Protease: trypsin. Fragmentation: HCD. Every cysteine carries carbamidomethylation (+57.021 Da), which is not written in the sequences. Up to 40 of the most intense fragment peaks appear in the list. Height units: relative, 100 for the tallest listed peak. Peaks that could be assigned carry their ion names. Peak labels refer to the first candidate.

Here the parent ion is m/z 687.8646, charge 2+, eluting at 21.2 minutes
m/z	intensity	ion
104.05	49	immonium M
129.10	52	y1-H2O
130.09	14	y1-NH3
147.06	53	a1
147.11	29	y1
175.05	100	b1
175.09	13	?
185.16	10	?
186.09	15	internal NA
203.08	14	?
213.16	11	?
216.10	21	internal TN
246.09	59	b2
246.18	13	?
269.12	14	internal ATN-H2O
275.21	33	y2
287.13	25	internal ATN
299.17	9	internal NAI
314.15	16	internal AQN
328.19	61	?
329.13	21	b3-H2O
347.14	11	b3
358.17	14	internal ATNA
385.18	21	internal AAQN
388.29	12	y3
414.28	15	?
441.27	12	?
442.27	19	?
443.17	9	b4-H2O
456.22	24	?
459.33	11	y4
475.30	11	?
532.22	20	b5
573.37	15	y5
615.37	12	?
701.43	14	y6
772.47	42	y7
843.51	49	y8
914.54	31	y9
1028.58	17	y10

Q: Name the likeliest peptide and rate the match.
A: (+43.01)-MATNAAAQNAIKK (99%)

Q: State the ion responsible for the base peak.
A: The identity of the m/z 175.05 peak is b1: the first residue (M), charge 1+.

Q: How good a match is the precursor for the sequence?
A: Calculated m/z: 687.8615; error: +4.4 ppm.